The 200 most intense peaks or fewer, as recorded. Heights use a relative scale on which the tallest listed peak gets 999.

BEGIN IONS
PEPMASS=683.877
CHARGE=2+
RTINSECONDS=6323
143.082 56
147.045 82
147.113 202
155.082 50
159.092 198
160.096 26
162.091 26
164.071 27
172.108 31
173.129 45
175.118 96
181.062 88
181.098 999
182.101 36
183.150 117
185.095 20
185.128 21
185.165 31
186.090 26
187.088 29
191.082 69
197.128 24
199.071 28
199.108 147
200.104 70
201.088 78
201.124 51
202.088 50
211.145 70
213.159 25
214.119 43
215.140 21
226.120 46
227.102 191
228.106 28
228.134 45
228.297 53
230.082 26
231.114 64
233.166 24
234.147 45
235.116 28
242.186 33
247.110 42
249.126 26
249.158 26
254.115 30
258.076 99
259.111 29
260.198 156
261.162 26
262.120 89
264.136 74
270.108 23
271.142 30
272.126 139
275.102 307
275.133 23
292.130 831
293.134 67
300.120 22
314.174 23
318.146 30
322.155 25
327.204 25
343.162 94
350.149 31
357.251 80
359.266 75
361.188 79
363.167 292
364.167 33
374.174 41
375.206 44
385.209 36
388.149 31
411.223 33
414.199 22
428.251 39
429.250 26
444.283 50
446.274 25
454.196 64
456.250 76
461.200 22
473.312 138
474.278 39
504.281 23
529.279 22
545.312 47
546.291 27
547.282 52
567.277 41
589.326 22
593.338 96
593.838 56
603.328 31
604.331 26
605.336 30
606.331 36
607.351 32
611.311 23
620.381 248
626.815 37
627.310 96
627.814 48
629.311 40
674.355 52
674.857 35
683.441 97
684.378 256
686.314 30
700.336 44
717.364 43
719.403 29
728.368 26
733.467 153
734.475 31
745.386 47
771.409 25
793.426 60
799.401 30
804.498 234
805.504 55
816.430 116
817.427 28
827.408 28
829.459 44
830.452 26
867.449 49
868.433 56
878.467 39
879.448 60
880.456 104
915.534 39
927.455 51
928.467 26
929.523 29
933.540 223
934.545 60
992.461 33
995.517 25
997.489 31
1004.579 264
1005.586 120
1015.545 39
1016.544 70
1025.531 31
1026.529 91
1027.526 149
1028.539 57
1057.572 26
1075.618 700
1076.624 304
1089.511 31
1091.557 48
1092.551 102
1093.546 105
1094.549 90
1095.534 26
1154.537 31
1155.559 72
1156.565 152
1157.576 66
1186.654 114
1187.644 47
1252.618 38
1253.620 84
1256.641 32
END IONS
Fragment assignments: 147.113 y1, 260.198 y2, 359.266 y3, 473.312 y4, 620.381 y5, 733.467 y6, 804.498 y7, 933.540 y8, 1004.579 y9, 1075.618 y10, 292.130 b2, 363.167 b3, 242.186 y2-H2O, 915.534 y8-H2O, 1186.654 y11-NH3, 593.338 y11-H2O 2+, 275.102 b2-NH3, 264.136 a2, 254.115 internal AAE-H2O, 271.142 internal QAA, 272.126 internal AAE, 314.174 internal EAL, 327.204 internal NVL, 343.162 internal AAEA, 361.188 internal FNV, 375.206 internal LFN, 385.209 internal AEAL, 293.134 b2 isotope, 364.167 b3 isotope, 593.838 y11-H2O 2+ isotope, 734.475 y6 isotope, 805.504 y7 isotope, 934.545 y8 isotope, 1005.586 y9 isotope, 1076.624 y10 isotope
Suggested sequence: YQAAEALFNVLK
Match confidence: fairly high
Other possibilities: n/a
Molecular formula: C64H99N15O18 | Bond coverage: 10 of 11 | Neutral mass: 1365.739 Da | Order not shown by the fragments: Y1-Q2

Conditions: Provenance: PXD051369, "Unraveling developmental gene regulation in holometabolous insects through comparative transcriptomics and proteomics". The specimen is from Bombyx mori. Sample details: material: whole animal; time: pupa, day 3 post-pupation; stage: pupa. The sample was digested using trypsin. How were the spectra acquired? On Orbitrap Exploris 480, using HCD.